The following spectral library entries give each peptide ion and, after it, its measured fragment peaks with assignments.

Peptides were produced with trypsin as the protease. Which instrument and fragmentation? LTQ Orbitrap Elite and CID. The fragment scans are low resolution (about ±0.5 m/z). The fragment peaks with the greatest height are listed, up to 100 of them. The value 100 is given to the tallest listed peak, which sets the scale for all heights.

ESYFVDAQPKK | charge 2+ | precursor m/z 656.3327
```text
1096.6; 4.5
1087.6; 5.8
1028.5; 5.2
940.5; 7.8 b(8)
934.6; 5.1
933.6; 21.4 y(8) isotope
932.5; 34.1 y(8)
895.5; 8.5
894.4; 6.0
854.5; 7.6
811.5; 4.4
802.4; 8.8
794.4; 6.8 b(7)-H2O
787.5; 7.1
786.5; 31.8 y(7) isotope
785.5; 75.8 y(7)
769.4; 4.5
741.3; 5.0 b(6)
723.4; 9.7 b(6)-H2O
715.2; 5.0
687.4; 32.2 y(6) isotope
686.4; 100.0 y(6)
630.5; 8.0
629.4; 16.5
627.4; 4.9 b(5) isotope
626.4; 13.9 b(5)
625.5; 12.9
624.6; 10.5
623.7; 6.3
622.4; 5.0
621.6; 11.7
620.5; 7.0
619.5; 4.8
617.5; 7.3
616.5; 10.6
615.7; 4.9
613.4; 4.7
612.4; 10.7
611.6; 8.2
609.3; 8.7 b(5)-H2O isotope
608.3; 20.1 b(5)-H2O
607.5; 7.1
606.6; 7.1
605.2; 4.7
604.3; 6.5
603.6; 7.6
598.4; 6.1
597.3; 5.2
596.1; 4.5
595.1; 7.3
594.1; 5.2
593.0; 5.0
591.9; 26.7 y(10)^2+
590.4; 5.9
589.4; 4.8
584.0; 7.1
580.4; 10.9
572.4; 17.2 y(5) isotope
571.3; 53.2 y(5)
563.4; 6.4
562.6; 14.0
561.5; 5.8
555.4; 4.4
554.3; 7.5
551.3; 7.2
550.5; 30.0
549.3; 7.4
548.5; 41.7 y(9)^2+
547.4; 5.4
545.3; 6.5
543.4; 4.6
542.5; 8.4
540.4; 4.9
539.3; 4.5
536.3; 4.8
535.3; 4.7
533.3; 6.1
527.4; 8.1 b(4)
524.6; 4.4
515.8; 5.8
515.0; 39.5
511.3; 7.4
510.3; 14.1 b(4)-H2O isotope
509.2; 33.3 b(4)-H2O
500.4; 8.1 y(4)
499.4; 7.2
483.3; 10.8
482.3; 11.9
481.0; 16.9
467.5; 7.3
466.7; 11.4
380.2; 8.8 b(3)
373.3; 4.8 y(3) isotope
372.3; 43.1 y(3)
363.2; 7.3
362.1; 19.7 b(3)-H2O
345.2; 4.5
316.2; 4.3
283.1; 8.3
226.1; 8.8
```
Match confidence: secure, 99%

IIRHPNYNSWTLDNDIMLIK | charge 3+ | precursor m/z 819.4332
```text
1448.8; 9.1 y(12)
1361.8; 10.1 y(11)
1177.8; 9.3
1176.7; 19.4 y(10) isotope
1175.7; 45.8 y(10)
1156.3; 38.9
1155.4; 14.0
1146.8; 8.8
1141.9; 9.0
1128.3; 23.4
1127.4; 10.7
1115.7; 15.3 y(18)^2+
1106.7; 18.5
1100.2; 11.0
1099.4; 35.4 b(18)^2+
1095.6; 9.4 b(9)
1090.7; 15.2
1085.8; 9.0
1077.5; 11.1
1075.7; 29.0 y(9) isotope
1074.5; 59.8 y(9)
1043.7; 8.7
1042.9; 36.1 b(17)^2+
1034.1; 15.6
1025.3; 12.8
1020.6; 9.7
1016.5; 8.7
1015.8; 26.7
1014.7; 22.6
1008.6; 12.0 b(8)
978.2; 11.0
977.3; 20.2 b(16)^2+
969.2; 30.5 y(16)^2+
963.7; 9.7
962.6; 29.6 y(8) isotope
961.5; 40.9 y(8)
960.7; 17.7
921.5; 8.6
920.7; 37.5 y(15)^2+ or b(15)^2+
912.5; 9.5
911.7; 14.5
903.2; 11.1
894.6; 10.7 b(7)
863.6; 9.3
847.5; 9.1 y(7) isotope
846.4; 21.7 y(7)
792.5; 8.9
789.2; 8.5
788.3; 12.8
786.1; 11.2
785.2; 10.5
784.2; 13.7
783.3; 10.1
776.4; 13.8
773.3; 8.5
770.6; 28.9
769.1; 10.0
767.5; 10.7
766.6; 10.7
765.1; 12.1
761.2; 15.2
753.8; 12.0
752.9; 75.0
752.2; 100.0
749.5; 8.6
748.6; 31.1 b(12)^2+
746.8; 11.2
742.9; 11.2
740.1; 13.8
739.4; 26.7
738.0; 10.5
734.4; 9.9
732.6; 20.7 y(6)
731.5; 11.3 b(6)
730.8; 9.8
692.0; 33.8 b(11)^2+
687.5; 11.2
684.5; 12.0
683.4; 33.7
682.6; 33.7
681.0; 10.9
674.5; 11.8
673.6; 8.4
669.7; 16.8
641.4; 27.7 b(10)^2+
633.4; 9.2
632.5; 24.4
627.5; 32.7
619.4; 9.2
618.5; 25.4
617.5; 12.4 y(5) or b(5)
613.9; 12.1
610.4; 12.8
548.5; 25.5 b(9)^2+
540.4; 9.2
539.4; 26.6
520.3; 25.9 b(4)
504.6; 26.2
490.5; 9.5
448.1; 14.5
```
Match confidence: secure, 99%

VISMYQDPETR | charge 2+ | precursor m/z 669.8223
```text
1166.6; 7.1
1129.5; 34.6
1128.5; 66.9
1127.5; 100.0
1126.5; 57.2 y(9)
1110.6; 7.1
1109.6; 6.6 y(9)-NH3
1070.7; 8.3
1041.6; 9.5
1040.6; 19.9
1039.5; 15.0 y(8)
911.6; 10.4
910.5; 38.6
909.5; 74.3
908.4; 60.4 y(7)
881.5; 13.9
840.4; 7.6
839.4; 15.3
838.5; 32.0
837.5; 31.0 b(7)
821.6; 7.8
820.5; 9.0
783.4; 6.7
748.4; 8.6
747.4; 36.8
746.4; 60.2
745.3; 60.6 y(6)
729.5; 8.9
724.6; 11.0
723.4; 18.6
722.4; 21.7 b(6)
705.4; 8.1
644.5; 11.0
643.6; 19.8
641.6; 6.6
640.5; 11.7
639.6; 20.9
638.6; 11.4
637.7; 9.3
636.5; 9.4
635.6; 15.0
633.6; 11.4
632.5; 7.5
631.2; 10.6
630.1; 19.1
627.1; 19.6
626.2; 15.6
625.3; 14.9
621.6; 10.2
620.6; 16.5
619.3; 22.9
618.3; 61.6
617.4; 66.3 y(5)
612.5; 8.6
611.6; 8.8
609.2; 8.9
607.2; 7.1
606.3; 6.6
596.5; 10.1
595.5; 14.5
594.4; 16.9 b(5)
592.4; 8.6
591.2; 11.2
577.4; 8.5
576.4; 13.0
574.5; 7.2
570.4; 13.9
567.5; 11.5
566.4; 15.3
565.1; 33.8
564.1; 85.4 y(9)^2+
556.1; 12.6
555.0; 18.1
550.4; 8.9
547.9; 8.8
546.6; 8.1
538.0; 7.5
525.8; 8.8
524.4; 7.2
521.0; 11.2
504.3; 13.9
503.3; 56.5
502.2; 83.3 y(4)
482.3; 9.9
481.2; 9.9
463.3; 6.9
455.5; 14.0
454.7; 19.9
446.2; 7.1
414.2; 10.0
413.2; 7.5 b(4)-H2O
407.4; 6.6
385.1; 12.9
383.3; 6.6
301.2; 8.9
300.2; 13.5 b(3)
292.1; 6.8
282.2; 8.7 b(3)-H2O
276.2; 10.9 y(2)
213.1; 13.1 b(2)
```
Match confidence: secure, 99%

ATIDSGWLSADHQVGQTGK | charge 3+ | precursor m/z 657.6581
```text
1086.6; 2.0
1085.7; 1.2
1046.6; 2.1
1045.6; 1.5
956.6; 3.2
955.7; 8.0
950.8; 2.4
916.6; 2.1
915.6; 1.8
902.2; 1.1
901.1; 28.4
900.2; 87.8 y(17)^2+
892.0; 2.1
891.2; 6.9
855.6; 1.5
845.5; 1.2
844.5; 28.0
843.7; 100.0 y(16)^2+
842.5; 3.9
841.4; 3.0
835.6; 2.3
834.7; 7.6
826.5; 1.4
787.6; 1.6
786.9; 7.4
786.2; 39.3 y(15)^2+
777.3; 1.2
744.6; 1.3
743.5; 6.0
742.7; 32.0 y(14)^2+
714.5; 6.5
713.8; 6.9 y(13)^2+
711.4; 1.2
710.5; 5.2
709.5; 8.4
705.5; 1.0
704.4; 2.8
703.5; 3.1
691.5; 1.4
631.5; 2.6
630.7; 2.7
628.2; 2.6
627.3; 1.4
626.0; 1.5
623.1; 3.5
622.0; 1.6
621.1; 12.6 y(12)^2+
620.1; 1.1
612.2; 1.4
601.6; 1.0
600.7; 23.2 y(17)^3+
595.6; 1.8
594.5; 20.7 y(17)-H2O^3+
593.4; 6.8
592.5; 1.2
589.3; 1.7
588.4; 2.5
587.4; 3.4
585.6; 1.5
565.3; 2.3
564.5; 11.9 y(11)^2+
560.4; 1.3
559.3; 1.3
527.4; 1.9
521.5; 1.3
520.7; 3.6 y(10)^2+
518.4; 1.1
490.3; 2.0
488.3; 1.5
470.3; 1.5
456.3; 2.2
455.2; 5.0
427.5; 3.9
401.3; 1.6
381.3; 1.3
363.2; 1.5
357.2; 1.0
342.2; 1.4
341.2; 3.6
268.2; 3.1 b(3)-H2O
211.1; 1.1
```
Match confidence: secure, 99%